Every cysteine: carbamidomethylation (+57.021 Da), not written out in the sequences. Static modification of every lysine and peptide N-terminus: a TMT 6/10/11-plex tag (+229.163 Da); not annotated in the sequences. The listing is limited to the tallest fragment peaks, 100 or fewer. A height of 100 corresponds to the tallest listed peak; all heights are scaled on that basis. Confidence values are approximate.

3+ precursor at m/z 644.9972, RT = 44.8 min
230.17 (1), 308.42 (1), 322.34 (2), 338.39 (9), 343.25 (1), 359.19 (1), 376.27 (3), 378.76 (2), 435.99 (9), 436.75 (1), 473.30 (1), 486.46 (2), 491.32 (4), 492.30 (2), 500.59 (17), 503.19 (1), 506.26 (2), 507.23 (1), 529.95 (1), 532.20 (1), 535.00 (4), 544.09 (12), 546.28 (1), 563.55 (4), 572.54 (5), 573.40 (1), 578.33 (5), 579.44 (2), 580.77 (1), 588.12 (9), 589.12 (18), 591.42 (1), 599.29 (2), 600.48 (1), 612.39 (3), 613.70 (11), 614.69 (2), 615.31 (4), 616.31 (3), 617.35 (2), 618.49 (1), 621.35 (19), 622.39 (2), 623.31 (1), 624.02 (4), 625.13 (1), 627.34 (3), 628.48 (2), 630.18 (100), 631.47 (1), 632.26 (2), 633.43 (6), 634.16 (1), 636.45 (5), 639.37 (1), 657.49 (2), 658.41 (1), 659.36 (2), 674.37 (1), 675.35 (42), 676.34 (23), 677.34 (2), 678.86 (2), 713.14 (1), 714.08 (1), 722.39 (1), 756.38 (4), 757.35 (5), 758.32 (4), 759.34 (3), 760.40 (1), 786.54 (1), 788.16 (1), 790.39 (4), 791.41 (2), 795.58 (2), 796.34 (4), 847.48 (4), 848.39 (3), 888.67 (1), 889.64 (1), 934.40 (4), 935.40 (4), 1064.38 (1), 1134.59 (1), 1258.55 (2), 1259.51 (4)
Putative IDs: {"EFHLNESGDPSS[Formyl]K": "85%"}
PTMs: formylation on S12
Elemental formula: C78[13C]8H131N19[15N]2O29
Calculated mass: 1931.9631 Da
Mass error: +3.5 ppm
Bonds covered: 11 of 12
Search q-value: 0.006
Order not shown by the fragments: E1-F2
Marked peaks:
- b3++, 322.34
- y4++, 338.39
- y1+, 376.27
- b4++, 378.76
- b5++, 435.99
- y2+, 491.32
- y2+ 13C, 492.30
- b6++, 500.59
- b2+, 506.26
- b7++, 544.09
- b8++, 572.54
- y3+, 578.33
- y3+ 13C, 579.44
- y9++, 589.12
- a3+, 615.31
- b9++, 630.18
- y4-H2O+, 657.49
- y4-H2O+ 13C, 658.41
- y4+, 675.35
- y4+ 13C, 676.34
- b4+, 756.38
- y5+, 790.39
- y5+ 13C, 791.41
- y6+, 847.48
- y7+, 934.40
- b9+, 1258.55

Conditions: The biological source of the sample is Homo sapiens. The sample: run type: fraction series; strain: Jurkat; material: cells; health: T-cell acute lymphoblastic leukemia cell line; time: 4 hours; tmt channels: vehicle (DMSO) x3, ALV1 1 µM, ALV2 1 µM; fraction: 5. Peptides were produced with trypsin as the protease. Instrument = Orbitrap Fusion Lumos; fragmentation = CID. MS2 resolution: low (0.5 m/z tolerance).